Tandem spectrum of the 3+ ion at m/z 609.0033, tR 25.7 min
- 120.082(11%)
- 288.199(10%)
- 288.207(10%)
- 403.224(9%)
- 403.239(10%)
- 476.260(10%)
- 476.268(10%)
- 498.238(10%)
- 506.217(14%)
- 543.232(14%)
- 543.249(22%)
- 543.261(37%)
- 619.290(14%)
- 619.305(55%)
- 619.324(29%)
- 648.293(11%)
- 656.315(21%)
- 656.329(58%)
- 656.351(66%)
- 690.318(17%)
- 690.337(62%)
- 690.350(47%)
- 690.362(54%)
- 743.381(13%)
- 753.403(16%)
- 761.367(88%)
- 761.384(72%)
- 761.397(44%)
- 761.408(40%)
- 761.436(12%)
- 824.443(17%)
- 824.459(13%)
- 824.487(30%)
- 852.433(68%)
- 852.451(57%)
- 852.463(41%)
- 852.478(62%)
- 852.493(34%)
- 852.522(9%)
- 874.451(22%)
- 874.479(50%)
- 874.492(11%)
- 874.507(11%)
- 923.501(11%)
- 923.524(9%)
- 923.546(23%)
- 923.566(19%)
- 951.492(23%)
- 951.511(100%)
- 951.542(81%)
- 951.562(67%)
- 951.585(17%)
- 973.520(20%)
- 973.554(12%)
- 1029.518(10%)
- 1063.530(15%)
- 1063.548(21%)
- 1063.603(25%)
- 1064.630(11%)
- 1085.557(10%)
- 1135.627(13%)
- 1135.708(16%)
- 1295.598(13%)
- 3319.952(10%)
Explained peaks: 288.207 [y(2)], 403.224 [y(3)], 619.305 [y(5)], 690.337 [y(6)], 761.384 [y(7)], 874.451 [y(8)], 973.520 [y(9)], 543.249 [b(4)], 656.329 [b(5)], 753.403 [b(6)], 852.463 [b(7)], 951.511 [b(8)], 476.268 [b(8) 2+], 1064.630 [b(9)], 1135.627 [b(10)], 743.381 [y(7)-H2O], 824.459 [a(7)], 923.524 [a(8)]
Best match: RQEEIPVVIAASEDRL (0.99)
Formula: C78H133N23O27
Calculated mass: 1823.9741 Da
Precursor mass error: +7.6 ppm
Measured neutral mass: 1823.988 Da

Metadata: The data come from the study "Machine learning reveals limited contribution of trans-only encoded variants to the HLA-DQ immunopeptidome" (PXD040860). This sample is of Homo sapiens origin. Recorded for this sample: run type: fraction series; strain: IHW09075; material: HLA-homozygous B lymphoblastoid cells; medium: RPMI with 15% fetal bovine serum and sodium pyruvate; extract: HLA-DQ-bound peptides (SPVL3 antibody affinity eluate); fraction: RP-HPLC fraction 23. Keep in mind that nobody digested this sample with a protease before measuring it. Instrument = TripleTOF 5600.